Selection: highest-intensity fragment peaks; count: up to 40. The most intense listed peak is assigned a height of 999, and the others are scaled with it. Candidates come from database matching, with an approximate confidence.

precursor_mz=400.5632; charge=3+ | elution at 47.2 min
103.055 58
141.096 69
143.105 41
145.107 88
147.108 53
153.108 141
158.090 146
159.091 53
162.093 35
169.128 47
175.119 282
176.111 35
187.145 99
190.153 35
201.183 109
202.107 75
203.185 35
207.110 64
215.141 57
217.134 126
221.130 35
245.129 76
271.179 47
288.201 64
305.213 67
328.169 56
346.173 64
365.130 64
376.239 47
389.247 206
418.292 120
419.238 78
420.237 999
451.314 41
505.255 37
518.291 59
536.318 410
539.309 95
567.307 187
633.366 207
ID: [iTRAQ8plex]-DFPFTIR
ID confidence: 0.99
Other contenders: none found
Modifications: an iTRAQ 8-plex tag on the N-terminus; Monoisotopic mass: 1198.6653 Da; Mass error: +2.0 ppm; Cleavages seen: 6 of 6; Protein match: Polyribonucleotide nucleotidyltransferase 1, mitochondrial (PNPT1, Q8TCS8); Neutral mass: 1198.668 Da; Order taken from the database: none
Fragment matches: {"420.237": "b1", "536.318": "y4", "175.119": "y1", "633.366": "y5", "389.247": "y3", "567.307": "b2", "158.090": "y1-NH3", "217.134": "FP-CO internal", "539.309": "a2", "245.129": "FP internal", "305.213": "cleaved tag", "288.201": "y2", "346.173": "PFT internal", "271.179": "y2-NH3"}

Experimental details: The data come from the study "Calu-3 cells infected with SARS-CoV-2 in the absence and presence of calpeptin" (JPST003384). Sampled organism(s): Homo sapiens. The sample: strain: Calu-3; material: cells. The proteins had been digested by trypsin. Mass spectrometer: TripleTOF 5600.